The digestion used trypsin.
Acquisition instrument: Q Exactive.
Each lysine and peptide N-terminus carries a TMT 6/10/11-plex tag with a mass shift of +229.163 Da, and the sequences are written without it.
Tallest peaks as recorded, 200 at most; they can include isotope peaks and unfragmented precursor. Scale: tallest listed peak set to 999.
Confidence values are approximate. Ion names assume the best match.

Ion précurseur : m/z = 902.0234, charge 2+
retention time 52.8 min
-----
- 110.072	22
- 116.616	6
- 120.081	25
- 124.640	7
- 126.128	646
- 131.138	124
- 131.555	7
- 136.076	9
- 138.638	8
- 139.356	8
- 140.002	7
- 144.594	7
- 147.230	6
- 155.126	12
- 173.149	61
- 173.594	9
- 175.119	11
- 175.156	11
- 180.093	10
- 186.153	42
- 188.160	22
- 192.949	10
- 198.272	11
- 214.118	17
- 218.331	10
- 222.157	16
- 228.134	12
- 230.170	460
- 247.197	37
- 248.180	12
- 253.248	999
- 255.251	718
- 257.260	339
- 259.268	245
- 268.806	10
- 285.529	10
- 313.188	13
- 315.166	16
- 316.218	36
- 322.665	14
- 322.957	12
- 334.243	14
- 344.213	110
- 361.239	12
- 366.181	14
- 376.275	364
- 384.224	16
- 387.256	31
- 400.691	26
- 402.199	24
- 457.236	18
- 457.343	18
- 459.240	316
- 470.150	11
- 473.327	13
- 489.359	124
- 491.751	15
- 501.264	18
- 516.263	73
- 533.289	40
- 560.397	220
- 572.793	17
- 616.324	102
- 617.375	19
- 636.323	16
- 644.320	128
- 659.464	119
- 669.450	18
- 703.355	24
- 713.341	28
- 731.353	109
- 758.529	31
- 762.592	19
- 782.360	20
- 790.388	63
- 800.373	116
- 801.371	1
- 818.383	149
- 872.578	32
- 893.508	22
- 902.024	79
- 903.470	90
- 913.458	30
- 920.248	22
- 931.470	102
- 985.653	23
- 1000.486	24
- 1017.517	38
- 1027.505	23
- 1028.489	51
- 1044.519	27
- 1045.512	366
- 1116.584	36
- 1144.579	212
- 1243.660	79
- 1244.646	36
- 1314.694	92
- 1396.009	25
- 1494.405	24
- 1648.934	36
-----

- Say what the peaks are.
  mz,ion
376.28,y1
489.36,y2
560.40,y3
659.46,y4
758.53,y5
872.58,y6
985.65,y7
344.21,b1
459.24,b2
516.26,b3
644.32,b4
731.35,b5
818.38,b6
931.47,b7
1045.51,b8
1144.58,b9
1314.69,b11
713.34,b5-H2O
800.37,b6-H2O
913.46,b7-H2O
1027.51,b8-H2O
1028.49,b8-NH3
316.22,a1
616.32,a4
703.36,a5
790.39,a6
903.47,a7
1017.52,a8
1116.58,a9
893.51,prec-NH3++
902.02,prec++
214.12,internal NV
228.13,internal LN
313.19,internal NVV
315.17,internal SLN
384.22,internal NVVA
402.20,internal SSLN
230.17,intact tag
126.13,reporter
131.14,reporter
801.37,b6-H2O isotope

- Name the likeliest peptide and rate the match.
  NDGQSSLNVVAIK
Conf.: 0.99

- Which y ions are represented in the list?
  y1, y2, y3, y4, y5, y6 and y7.

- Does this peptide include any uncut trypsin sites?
  No.

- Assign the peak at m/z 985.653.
  The ion y7 accounts for m/z 985.653: the last 7 residues (LNVVAIK), charge 1+.